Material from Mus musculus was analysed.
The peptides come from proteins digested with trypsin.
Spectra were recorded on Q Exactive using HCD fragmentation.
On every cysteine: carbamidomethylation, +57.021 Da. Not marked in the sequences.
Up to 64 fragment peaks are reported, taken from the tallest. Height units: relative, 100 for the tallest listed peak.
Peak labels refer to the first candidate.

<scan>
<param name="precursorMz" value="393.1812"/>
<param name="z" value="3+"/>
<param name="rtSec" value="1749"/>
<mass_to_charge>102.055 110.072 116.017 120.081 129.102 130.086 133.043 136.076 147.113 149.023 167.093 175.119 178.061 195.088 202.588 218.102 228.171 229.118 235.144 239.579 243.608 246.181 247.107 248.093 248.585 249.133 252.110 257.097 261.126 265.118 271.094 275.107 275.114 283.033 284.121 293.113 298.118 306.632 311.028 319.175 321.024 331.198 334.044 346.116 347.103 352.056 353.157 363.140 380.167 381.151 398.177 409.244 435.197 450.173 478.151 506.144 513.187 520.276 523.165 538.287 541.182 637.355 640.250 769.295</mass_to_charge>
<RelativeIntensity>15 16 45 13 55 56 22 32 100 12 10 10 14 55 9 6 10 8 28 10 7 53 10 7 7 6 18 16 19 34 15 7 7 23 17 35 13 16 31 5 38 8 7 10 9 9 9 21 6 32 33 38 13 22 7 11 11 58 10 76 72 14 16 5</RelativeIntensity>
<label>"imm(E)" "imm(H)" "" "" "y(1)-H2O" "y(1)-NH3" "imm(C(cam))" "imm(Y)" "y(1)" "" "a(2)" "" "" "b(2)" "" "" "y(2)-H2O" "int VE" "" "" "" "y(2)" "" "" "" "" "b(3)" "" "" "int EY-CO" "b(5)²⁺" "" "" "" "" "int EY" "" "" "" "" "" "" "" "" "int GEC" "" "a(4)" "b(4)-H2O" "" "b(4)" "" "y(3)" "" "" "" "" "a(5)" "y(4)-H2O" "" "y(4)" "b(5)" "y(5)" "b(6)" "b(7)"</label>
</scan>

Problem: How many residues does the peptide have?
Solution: It has 10 residues.

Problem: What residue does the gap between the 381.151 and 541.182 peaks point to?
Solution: A residue mass of 160.031, that of cysteine (C) with carbamidomethylation, matches the observed gap of 160.031.

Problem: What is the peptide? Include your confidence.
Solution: GHGECVEYVK, 0.99

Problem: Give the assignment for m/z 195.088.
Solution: The ion observed at m/z 195.088 is b(2). It represents the first 2 residues (GH), charge 1+.

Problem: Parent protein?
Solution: Histone deacetylase 3 (Hdac3, O88895), residues 275 to 284.

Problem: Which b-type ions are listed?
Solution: b2, b3, b4, b5, b6 and b7.

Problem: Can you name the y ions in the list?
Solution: y1, y2, y3, y4 and y5.